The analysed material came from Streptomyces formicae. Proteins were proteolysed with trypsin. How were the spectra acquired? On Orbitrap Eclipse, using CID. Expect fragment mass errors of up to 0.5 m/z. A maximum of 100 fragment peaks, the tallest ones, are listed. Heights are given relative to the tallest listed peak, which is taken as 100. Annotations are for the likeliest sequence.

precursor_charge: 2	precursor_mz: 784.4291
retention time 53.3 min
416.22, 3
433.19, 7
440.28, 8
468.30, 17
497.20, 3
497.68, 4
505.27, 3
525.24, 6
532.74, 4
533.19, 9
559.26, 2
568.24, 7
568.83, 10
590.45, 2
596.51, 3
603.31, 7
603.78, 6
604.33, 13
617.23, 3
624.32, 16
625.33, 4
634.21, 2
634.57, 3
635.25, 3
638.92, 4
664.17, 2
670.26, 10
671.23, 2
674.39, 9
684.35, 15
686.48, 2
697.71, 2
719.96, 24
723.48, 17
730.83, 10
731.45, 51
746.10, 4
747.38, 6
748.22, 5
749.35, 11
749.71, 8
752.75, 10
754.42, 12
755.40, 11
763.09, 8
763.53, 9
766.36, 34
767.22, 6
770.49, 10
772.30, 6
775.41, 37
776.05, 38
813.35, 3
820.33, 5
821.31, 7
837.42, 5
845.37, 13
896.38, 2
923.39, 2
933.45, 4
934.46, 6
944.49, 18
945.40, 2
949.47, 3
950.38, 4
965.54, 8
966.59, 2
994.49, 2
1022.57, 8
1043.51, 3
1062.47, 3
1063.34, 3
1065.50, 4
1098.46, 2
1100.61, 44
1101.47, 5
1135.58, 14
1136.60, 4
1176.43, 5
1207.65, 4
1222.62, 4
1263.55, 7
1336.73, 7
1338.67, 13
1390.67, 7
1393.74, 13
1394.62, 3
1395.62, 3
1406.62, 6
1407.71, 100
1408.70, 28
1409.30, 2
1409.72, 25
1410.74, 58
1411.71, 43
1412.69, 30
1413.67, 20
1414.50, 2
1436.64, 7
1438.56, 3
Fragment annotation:
mz,ion
433.19,y4
603.31,y6
731.45,y7
845.37,y8
944.49,y9
1043.51,y10
1100.61,y11
468.30,b1
525.24,b2
624.32,b3
723.48,b4
837.42,b5
965.54,b6
1022.57,b7
1135.58,b8
1222.62,b9
1393.74,b11
416.22,y4-NH3
440.28,a1
775.41,parent-H2O++
625.33,b3 13C
945.40,y9 13C
966.59,b6 13C
1101.47,y11 13C
1136.60,b8 13C
1394.62,b11 13C
Peptide matches:
#1 (+304.21)-YGVVNQGISGNR	0.99
Theoretical neutral mass: 1566.8439 Da; Error: -0.2 ppm; Share of listed intensity explained: 30%; Bond coverage: 10 of 11; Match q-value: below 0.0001; From protein: Putative secreted protein (KY5_3026, A0A291Q9D3); Measured neutral mass: 1566.844 Da